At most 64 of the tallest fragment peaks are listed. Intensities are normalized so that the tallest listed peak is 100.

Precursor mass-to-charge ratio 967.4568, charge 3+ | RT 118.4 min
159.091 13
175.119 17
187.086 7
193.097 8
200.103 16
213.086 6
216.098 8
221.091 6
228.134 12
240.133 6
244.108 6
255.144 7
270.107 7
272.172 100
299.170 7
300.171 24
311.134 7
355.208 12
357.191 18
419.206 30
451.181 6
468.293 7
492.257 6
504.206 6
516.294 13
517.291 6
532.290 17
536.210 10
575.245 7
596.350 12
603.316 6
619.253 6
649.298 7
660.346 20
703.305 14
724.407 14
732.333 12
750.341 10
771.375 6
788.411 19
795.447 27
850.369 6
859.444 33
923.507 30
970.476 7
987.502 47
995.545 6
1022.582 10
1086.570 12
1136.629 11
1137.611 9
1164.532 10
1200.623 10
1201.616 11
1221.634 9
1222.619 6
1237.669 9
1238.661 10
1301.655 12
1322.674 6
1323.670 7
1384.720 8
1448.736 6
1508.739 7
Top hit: IWGYETPDGSFAQFTNVQAQQLM[Oxidation]PR, probability 0.99
Modified residues: oxidation on M23; Molecular formula: C130H190N34O40S; Intensity explained: 78%; Cleavages seen: 16 of 24; Source protein: Crotonyl-CoA reductase (ccrA, Q5LXF6); Position in protein: 153-177; Organism: Ruegeria pomeroyi; Stretches of unproven order: I1-W2, Y4-E5, P7-Q13
Matched peaks:
159.091	Imm-W
175.119	y_1+
193.097	int GY-CO
200.103	int AQ
213.086	int PD
216.098	int TN
221.091	int GY
228.134	int VQ
244.108	int WG
255.144	y_2-NH3+
270.107	int PDG
272.172	y_2+
299.170	int VQA
300.171	b_2+
355.208	y_3-CH4SO+
357.191	b_3+
419.206	y_3+
451.181	int GYET
468.293	y_4-CH4SO+
504.206	int PDGSF
532.290	y_4+
536.210	int WGYE
575.245	int PDGSFA
596.350	y_5-CH4SO+
649.298	b_5+
660.346	y_5+
724.407	y_6-CH4SO+
732.333	b_6-H2O+
750.341	b_6+
771.375	y_6-NH3+
788.411	y_6+
795.447	y_7-CH4SO+
859.444	y_7+
923.507	y_8-CH4SO+
970.476	y_8-NH3+
987.502	y_8+
1086.570	y_9+
1200.623	y_10+
1237.669	y_11-CH4SO+
1301.655	y_11+
1448.736	y_12+

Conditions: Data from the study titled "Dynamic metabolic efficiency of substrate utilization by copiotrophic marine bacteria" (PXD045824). Species in the dataset: Alteromonas macleodii and Ruegeria pomeroyi DSS-3. Experimental condition: strain: DSS-3; material: cells; medium: acetate. Enzymatic digestion was performed using trypsin. What were the spectra measured on? Orbitrap Fusion.